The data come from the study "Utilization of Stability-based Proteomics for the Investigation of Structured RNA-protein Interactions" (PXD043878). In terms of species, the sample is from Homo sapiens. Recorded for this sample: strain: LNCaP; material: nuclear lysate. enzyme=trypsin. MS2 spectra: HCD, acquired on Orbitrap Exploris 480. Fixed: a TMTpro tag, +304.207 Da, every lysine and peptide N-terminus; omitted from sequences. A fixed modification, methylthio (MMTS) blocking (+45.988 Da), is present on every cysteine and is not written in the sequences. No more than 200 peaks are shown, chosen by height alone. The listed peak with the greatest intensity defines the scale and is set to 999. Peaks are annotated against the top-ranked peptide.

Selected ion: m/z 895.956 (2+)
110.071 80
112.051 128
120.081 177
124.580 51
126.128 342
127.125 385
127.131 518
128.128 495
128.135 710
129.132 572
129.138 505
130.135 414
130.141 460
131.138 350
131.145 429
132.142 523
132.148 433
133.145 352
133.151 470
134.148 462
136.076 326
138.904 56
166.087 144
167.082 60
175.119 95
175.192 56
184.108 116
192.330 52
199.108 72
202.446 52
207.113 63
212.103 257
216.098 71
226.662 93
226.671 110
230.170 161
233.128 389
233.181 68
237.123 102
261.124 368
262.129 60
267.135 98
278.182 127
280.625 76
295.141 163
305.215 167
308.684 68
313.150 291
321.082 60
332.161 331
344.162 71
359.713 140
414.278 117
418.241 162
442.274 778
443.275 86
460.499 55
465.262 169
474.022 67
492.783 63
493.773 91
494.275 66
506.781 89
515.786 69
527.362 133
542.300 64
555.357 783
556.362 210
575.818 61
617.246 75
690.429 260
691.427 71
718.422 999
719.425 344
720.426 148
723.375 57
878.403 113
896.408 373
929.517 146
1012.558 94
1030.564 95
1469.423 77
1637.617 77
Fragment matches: y1 (166.09) | y2 (267.14) | b1 (442.27) | b2 (555.36) | b3 (718.42) | b5 (929.52) | b6 (1030.56) | b6++ (515.79) | b6-H2O (1012.56) | b6-H2O++ (506.78) | a1 (414.28) | a2 (527.36) | a3 (690.43) | internal PN-CO (184.11) | internal TP (199.11) | internal PN (212.10) | internal NT (216.10) | internal YP-CO (233.13) | internal YP (261.12) | internal PNT-H2O (295.14) | internal PNT (313.15) | internal PYA (332.16) | Imm-H (110.07) | Imm-F (120.08) | Imm-Y (136.08) | intact tag (305.22) | tag reporter (126.13) | tag reporter (127.13) | tag reporter (127.13) | tag reporter (128.13) | tag reporter (128.14) | tag reporter (129.13) | tag reporter (129.14) | tag reporter (130.14) | tag reporter (130.14) | tag reporter (131.14) | tag reporter (131.15) | tag reporter (132.14) | tag reporter (132.15) | tag reporter (133.15) | tag reporter (133.15) | tag reporter (134.15) | internal YP iso1 (262.13) | b1 iso1 (443.28) | b2 iso1 (556.36) | a3 iso1 (691.43) | b3 iso1 (719.43) | b3 iso2 (720.43)
Ranked matches:
1. HLYPNTPYAYTF (confidence 99%)
Modifications: only the fixed ones
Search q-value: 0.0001
From protein: DNA repair nuclease/redox regulator APEX1 (APEX1, P27695)
Taxon: Homo sapiens